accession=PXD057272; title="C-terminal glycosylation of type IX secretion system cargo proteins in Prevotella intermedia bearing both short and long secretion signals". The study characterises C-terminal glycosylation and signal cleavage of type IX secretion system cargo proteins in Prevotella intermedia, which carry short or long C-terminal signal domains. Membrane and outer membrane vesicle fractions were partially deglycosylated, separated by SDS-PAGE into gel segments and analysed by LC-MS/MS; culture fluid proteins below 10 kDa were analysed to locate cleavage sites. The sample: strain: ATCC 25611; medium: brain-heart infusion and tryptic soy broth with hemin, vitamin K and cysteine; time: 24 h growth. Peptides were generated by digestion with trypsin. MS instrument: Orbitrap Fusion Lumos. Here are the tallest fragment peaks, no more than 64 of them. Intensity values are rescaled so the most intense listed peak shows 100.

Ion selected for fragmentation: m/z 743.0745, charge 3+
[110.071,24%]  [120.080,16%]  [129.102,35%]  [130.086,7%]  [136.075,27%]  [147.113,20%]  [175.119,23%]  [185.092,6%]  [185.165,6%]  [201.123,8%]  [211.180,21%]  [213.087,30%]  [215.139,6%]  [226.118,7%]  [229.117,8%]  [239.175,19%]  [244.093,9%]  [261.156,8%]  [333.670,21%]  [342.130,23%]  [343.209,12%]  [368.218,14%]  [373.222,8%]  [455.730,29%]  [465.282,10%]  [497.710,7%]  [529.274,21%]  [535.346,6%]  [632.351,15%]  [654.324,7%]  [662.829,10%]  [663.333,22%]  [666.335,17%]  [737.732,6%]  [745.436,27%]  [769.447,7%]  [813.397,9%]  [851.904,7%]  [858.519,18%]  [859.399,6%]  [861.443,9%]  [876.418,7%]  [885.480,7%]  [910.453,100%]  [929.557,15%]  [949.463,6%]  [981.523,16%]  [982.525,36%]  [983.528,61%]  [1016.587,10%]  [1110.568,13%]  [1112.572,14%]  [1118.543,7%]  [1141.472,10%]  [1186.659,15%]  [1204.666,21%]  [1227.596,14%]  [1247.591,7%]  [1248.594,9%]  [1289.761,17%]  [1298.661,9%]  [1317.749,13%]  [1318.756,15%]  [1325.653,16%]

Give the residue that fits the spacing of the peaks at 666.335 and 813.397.
A gap of 147.062 fits phenylalanine (F), residue mass 147.068.

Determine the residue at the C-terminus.
R, that is, arginine.

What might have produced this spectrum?
RLFSQLIASTSIPFHGEPAR
ID confidence: 90%
Not ruled out: n/a

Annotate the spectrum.
110.071 [H immonium]; 120.080 [F immonium]; 175.119 [y1+]; 201.123 [internal-SI]; 333.670 [y6++]; 343.209 [y3+]; 373.222 [b6++]; 455.730 [y8++]; 465.282 [b8++]; 529.274 [y5+]; 632.351 [b5+]; 666.335 [y6+]; 745.436 [b6+]; 813.397 [y7+]; 858.519 [b7+]; 910.453 [y8+]; 929.557 [b8+]; 982.525 [b18-H2O++]; 1016.587 [b9+]; 1110.568 [y10+]; 1186.659 [b11-H2O+]; 1204.666 [b11+]; 1289.761 [a12+]; 1298.661 [y12+]; 1317.749 [b12+]; 1318.756 [b12+ 13C]

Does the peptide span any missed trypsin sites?
1; cleavage was missed after R1.